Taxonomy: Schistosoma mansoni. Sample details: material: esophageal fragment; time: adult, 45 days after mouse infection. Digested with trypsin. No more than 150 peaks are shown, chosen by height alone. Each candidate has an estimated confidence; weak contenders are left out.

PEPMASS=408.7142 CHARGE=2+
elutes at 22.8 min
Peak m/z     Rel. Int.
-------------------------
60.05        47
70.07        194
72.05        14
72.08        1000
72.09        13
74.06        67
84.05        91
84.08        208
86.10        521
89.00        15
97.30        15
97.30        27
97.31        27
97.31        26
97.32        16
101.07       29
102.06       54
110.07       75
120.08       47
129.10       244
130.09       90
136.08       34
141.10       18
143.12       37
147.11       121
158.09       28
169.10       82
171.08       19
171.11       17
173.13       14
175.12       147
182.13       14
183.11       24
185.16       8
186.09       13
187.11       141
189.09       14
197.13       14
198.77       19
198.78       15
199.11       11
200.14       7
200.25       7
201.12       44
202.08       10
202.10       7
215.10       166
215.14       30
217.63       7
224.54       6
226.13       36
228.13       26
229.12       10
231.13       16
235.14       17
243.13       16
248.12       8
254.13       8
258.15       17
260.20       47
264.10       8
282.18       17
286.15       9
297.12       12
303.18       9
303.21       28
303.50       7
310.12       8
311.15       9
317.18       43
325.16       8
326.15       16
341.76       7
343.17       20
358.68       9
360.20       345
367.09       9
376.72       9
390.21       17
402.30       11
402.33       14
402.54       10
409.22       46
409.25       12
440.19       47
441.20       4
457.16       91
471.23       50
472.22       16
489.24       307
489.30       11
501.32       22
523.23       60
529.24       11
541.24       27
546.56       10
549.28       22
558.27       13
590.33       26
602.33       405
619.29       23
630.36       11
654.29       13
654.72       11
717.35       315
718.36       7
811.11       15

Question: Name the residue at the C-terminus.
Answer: That is arginine (R).

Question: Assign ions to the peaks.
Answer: 175.12 = y1, 303.18 = y2, 360.20 = y3, 489.24 = y4, 602.33 = y5, 717.35 = y6, 215.10 = b2, 158.09 = y1-NH3, 286.15 = y2-NH3, 343.17 = y3-NH3, 471.23 = y4-H2O, 472.22 = y4-NH3, 187.11 = a2, 186.09 = int. GQ, 201.12 = int. DL-CO, 215.14 = int. LE-CO, 229.12 = int. DL, 243.13 = int. LE, 72.08 = immonium V, 84.05 = immonium E-H2O, 86.10 = immonium L/I, 101.07 = immonium Q, 102.06 = immonium E, 718.36 = y6 M+1

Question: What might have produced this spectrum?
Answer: VDLEGQR
Match probability: 0.99

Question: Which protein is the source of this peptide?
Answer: Putative rab5 (A0A3Q0KES8), residues 123 to 129 (shared; other genes: 1).